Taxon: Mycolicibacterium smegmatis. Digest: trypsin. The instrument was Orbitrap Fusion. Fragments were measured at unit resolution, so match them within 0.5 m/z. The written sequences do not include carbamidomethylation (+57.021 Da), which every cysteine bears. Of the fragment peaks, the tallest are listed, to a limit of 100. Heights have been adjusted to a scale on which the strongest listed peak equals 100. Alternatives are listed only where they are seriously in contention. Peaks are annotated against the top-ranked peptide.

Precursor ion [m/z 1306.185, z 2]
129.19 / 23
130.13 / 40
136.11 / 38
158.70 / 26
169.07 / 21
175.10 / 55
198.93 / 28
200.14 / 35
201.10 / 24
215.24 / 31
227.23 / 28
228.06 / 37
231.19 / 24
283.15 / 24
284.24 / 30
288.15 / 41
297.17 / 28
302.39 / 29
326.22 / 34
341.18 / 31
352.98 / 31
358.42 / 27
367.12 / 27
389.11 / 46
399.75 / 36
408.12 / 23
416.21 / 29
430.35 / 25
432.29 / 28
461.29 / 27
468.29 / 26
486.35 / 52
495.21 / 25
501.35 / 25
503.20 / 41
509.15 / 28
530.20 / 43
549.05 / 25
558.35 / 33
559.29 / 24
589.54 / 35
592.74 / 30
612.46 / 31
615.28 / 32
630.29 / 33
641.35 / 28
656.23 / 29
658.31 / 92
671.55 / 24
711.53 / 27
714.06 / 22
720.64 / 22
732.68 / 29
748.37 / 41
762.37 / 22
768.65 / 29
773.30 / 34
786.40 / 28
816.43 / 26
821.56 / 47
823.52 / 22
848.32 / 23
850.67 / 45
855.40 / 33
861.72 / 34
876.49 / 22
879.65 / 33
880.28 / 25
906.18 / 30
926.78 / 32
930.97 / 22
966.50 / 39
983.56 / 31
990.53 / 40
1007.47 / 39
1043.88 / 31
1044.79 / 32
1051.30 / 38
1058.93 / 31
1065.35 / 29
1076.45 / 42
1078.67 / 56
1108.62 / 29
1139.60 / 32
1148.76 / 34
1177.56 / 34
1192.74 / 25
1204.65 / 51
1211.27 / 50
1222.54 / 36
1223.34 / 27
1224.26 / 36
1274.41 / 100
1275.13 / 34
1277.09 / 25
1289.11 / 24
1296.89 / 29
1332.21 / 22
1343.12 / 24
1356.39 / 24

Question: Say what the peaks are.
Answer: 136.11: imm. Y, 175.10: y1, 288.15: b2, 341.18: b3-H2O, 432.29: y4, 641.35: y6-NH3, 658.31: y6, 855.40: b9-NH3, 906.18: y17++, 1007.47: y9, 1078.67: y10, 1177.56: y11, 1222.54: b12

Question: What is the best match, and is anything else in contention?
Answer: TWATNGGIANVHIVVASVYPELGSR [0.99]

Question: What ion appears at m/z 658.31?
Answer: m/z: 658.31 | Ion: y6 | Description: the last 6 residues (PELGSR), charge 1+

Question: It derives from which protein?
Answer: Acyl-CoA dehydrogenase (MSMEG_0531, A0QPV4), residues 160 to 184.

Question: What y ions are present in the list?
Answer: y1, y4, y6, y9, y10, y11 and y17.

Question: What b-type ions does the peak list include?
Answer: b2 and b12.